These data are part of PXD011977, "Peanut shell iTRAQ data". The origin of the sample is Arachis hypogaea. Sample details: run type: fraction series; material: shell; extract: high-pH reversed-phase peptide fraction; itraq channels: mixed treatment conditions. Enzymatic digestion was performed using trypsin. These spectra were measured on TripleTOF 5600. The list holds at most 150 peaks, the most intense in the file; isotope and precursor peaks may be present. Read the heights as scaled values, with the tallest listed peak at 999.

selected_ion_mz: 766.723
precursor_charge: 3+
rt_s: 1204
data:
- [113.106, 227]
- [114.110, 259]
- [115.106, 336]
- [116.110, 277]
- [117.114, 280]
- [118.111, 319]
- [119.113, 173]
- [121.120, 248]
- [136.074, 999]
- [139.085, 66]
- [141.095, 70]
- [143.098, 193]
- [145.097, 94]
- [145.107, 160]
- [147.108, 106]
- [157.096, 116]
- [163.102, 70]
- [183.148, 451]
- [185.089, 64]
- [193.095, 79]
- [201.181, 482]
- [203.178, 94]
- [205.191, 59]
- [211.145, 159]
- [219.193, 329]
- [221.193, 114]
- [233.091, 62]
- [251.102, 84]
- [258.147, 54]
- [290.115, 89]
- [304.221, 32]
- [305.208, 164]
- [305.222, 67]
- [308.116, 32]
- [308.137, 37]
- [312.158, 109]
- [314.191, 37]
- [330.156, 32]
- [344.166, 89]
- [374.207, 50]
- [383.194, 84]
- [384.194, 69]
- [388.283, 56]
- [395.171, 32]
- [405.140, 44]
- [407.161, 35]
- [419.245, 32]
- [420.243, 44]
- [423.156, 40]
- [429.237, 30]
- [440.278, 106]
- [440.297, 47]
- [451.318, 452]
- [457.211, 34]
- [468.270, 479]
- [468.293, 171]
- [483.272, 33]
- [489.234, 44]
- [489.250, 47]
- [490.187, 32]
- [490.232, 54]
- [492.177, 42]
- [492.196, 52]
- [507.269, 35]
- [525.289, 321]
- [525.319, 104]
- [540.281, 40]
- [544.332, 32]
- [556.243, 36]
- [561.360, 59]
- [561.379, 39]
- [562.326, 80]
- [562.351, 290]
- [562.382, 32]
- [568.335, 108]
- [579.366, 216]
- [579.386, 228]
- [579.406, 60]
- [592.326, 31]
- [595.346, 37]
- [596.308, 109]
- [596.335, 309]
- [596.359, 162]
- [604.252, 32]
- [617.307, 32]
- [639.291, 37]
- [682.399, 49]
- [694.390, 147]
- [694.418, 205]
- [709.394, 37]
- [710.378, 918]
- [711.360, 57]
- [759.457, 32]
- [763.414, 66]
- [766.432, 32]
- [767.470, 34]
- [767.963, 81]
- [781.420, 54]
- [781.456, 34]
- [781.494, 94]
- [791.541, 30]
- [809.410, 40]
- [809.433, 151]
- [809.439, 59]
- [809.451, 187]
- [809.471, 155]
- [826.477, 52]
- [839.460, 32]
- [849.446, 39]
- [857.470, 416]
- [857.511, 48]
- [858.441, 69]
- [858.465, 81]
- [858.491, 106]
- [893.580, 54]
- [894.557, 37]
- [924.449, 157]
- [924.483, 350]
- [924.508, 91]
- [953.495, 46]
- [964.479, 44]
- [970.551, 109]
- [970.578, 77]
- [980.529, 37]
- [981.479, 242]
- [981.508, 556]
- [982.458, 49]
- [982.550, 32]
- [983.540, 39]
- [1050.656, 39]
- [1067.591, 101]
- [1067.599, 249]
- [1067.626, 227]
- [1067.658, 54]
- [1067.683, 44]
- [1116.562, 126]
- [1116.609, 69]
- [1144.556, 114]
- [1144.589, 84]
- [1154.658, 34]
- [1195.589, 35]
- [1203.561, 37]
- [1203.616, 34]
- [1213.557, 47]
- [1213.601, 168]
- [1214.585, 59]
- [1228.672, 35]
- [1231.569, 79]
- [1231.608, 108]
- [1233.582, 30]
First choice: [+304.2054]-YGANVDGYSPIYDQK[+304.2054], very strong, 99%
PTMs: an iTRAQ 8-plex tag on the N-terminus and an iTRAQ 8-plex tag on K15; Molecular formula: C90[13C]14H156N24[15N]2O32; Intensity explained: 55%; Protein match: Photosystem II 10 kDa polypeptide, chloroplastic (Q2PXN6); Precursor neutral mass: 2297.147 Da
Annotated peaks: 451.318 = y1 | 579.386 = y2 | 694.390 = y3 | 857.470 = y4 | 429.237 = y4²⁺ | 970.551 = y5 | 1067.599 = y6 | 1154.658 = y7 | 468.270 = b1 | 525.289 = b2 | 596.335 = b3 | 710.378 = b4 | 809.451 = b5 | 924.483 = b6 | 981.508 = b7 | 1144.556 = b8 | 1231.608 = b9 | 562.351 = y2-NH3 | 839.460 = y4-H2O | 964.479 = b7-NH3 | 1213.601 = b9-H2O | 1214.585 = b9-NH3 | 440.278 = a1 | 568.335 = a3 | 781.456 = a5 | 953.495 = a7 | 1116.562 = a8 | 183.148 = int PI-CO | 211.145 = int PI | 233.091 = int YS-H2O | 251.102 = int YS | 374.207 = int PIY | 489.234 = int PIYD | 136.074 = imm Y | 113.106 = reporter ion | 114.110 = reporter ion | 115.106 = reporter ion | 116.110 = reporter ion | 117.114 = reporter ion | 118.111 = reporter ion | 119.113 = reporter ion | 121.120 = reporter ion